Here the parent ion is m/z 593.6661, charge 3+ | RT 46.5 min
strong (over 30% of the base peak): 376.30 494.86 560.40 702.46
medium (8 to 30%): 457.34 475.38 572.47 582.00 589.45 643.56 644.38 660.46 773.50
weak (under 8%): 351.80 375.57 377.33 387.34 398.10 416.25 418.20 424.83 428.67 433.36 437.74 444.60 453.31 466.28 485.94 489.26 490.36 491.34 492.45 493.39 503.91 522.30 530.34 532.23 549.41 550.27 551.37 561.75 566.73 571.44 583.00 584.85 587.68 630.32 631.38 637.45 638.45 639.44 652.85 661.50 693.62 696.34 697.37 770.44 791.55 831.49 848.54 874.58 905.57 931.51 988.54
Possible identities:
  [TMT6plex]-SATAAAATGGMANVK[TMT6plex] [99%]
PTMs: a TMT 6/10/11-plex tag on the N-terminus and a TMT 6/10/11-plex tag on K15 | Protein match: DNA repair protein complementing XP-A cells (XPA, P23025) | Species: Homo sapiens | Measured neutral mass: 1777.976 Da | Peptide ends: one end was not made by the enzyme
Assigned peaks: 376.30 -> y1, 475.38 -> y2, 589.45 -> y3, 660.46 -> y4, 791.55 -> y5, 848.54 -> y6, 905.57 -> y7, 453.31 -> y7++, 503.91 -> y8++, 631.38 -> b5, 773.50 -> b7, 874.58 -> b8, 931.51 -> b9, 466.28 -> b9++, 988.54 -> b10, 494.86 -> b10++, 652.85 -> b13++, 571.44 -> y3-H2O, 572.47 -> y3-NH3, 831.49 -> y6-NH3, 457.34 -> y2-H2O or b9-H2O++, 560.40 -> b4 or b11++, 702.46 -> b6 or b14++, 377.33 -> y1 iso1, 661.50 -> y4 iso1

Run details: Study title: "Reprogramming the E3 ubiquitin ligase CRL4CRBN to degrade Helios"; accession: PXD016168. The material is from Homo sapiens. The sample was digested using trypsin. The peptide ions were fragmented by CID; the mass spectrometer was Orbitrap Fusion Lumos. Expect fragment mass errors of up to 0.5 m/z.